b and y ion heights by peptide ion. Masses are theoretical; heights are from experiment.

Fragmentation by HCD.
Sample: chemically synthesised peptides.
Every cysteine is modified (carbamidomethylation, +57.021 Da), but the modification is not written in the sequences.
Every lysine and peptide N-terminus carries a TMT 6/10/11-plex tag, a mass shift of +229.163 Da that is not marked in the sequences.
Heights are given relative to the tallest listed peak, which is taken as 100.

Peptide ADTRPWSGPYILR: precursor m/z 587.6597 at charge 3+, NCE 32
175.119 Th, 18 (y1)
288.203 Th, 2 (y2)
301.207 Th, 2 (b1)
331.205 Th, 2 (y5^2+)
337.195 Th, 12 (b4^2+)
416.234 Th, 59 (b2)
517.282 Th, 2 (b3)
544.798 Th, 3 (y9^2+)
550.788 Th, 5 (b8^2+)
599.314 Th, 1 (b9^2+)
661.403 Th, 3 (y5)
673.383 Th, 100 (b4)
680.846 Th, 19 (b10^2+)
718.425 Th, 7 (y6)
730.886 Th, 1 (y12^2+)
737.388 Th, 19 (b11^2+)
793.930 Th, 10 (b12^2+)
805.457 Th, 12 (y7)
991.536 Th, 2 (y8)
1088.589 Th, 15 (y9)

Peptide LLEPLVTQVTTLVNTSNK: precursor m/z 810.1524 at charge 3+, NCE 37
343.254 Th, 12 (b1)
376.276 Th, 87 (y1)
456.338 Th, 11 (b2)
490.319 Th, 40 (y2)
577.351 Th, 45 (y3)
585.381 Th, 67 (b3)
678.398 Th, 34 (y4)
682.434 Th, 10 (b4)
792.441 Th, 84 (y5)
795.518 Th, 100 (b5)
891.510 Th, 49 (y6)
894.586 Th, 95 (b6)
995.634 Th, 25 (b7)
1004.594 Th, 25 (y7)
1105.641 Th, 14 (y8)
1123.692 Th, 24 (b8)
1206.689 Th, 13 (y9)
1222.761 Th, 11 (b9)

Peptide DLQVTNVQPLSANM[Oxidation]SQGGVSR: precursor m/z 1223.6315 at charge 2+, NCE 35
175.119 Th, 11 (y1)
262.151 Th, 5 (y2)
345.197 Th, 48 (b1)
361.219 Th, 1 (y3)
418.241 Th, 3 (y4)
458.281 Th, 35 (b2)
586.340 Th, 100 (b3)
603.321 Th, 9 (y6)
685.408 Th, 56 (b4)
690.353 Th, 10 (y7)
786.456 Th, 31 (b5)
900.499 Th, 62 (b6)
951.431 Th, 2 (y9)
999.567 Th, 55 (b7)
1022.468 Th, 3 (y10)
1109.500 Th, 5 (y11)
1127.626 Th, 62 (b8)
1222.584 Th, 1 (y12)
1319.637 Th, 22 (y13)
1337.763 Th, 6 (b10)
1424.795 Th, 3 (b11)
1447.696 Th, 8 (y14)
1495.832 Th, 3 (b12)
1546.764 Th, 3 (y15)
1609.875 Th, 2 (b13)
1660.807 Th, 4 (y16)
1761.855 Th, 6 (y17)
1860.923 Th, 2 (y18)

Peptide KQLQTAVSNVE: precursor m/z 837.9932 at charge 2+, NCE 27
148.060 Th, 1 (y1)
247.129 Th, 10 (y2)
361.172 Th, 3 (y3)
448.204 Th, 5 (y4)
529.342 Th, 22 (b5^2+)
547.272 Th, 2 (y5)
564.861 Th, 68 (b6^2+)
587.428 Th, 6 (b1)
614.395 Th, 89 (b7^2+)
657.911 Th, 49 (b8^2+)
714.932 Th, 100 (b9^2+)
764.467 Th, 70 (b10^2+)
828.571 Th, 6 (b3)
956.629 Th, 8 (b4)
1057.677 Th, 7 (b5)
1128.714 Th, 9 (b6)
1227.782 Th, 12 (b7)
1314.815 Th, 4 (b8)
1428.858 Th, 2 (b9)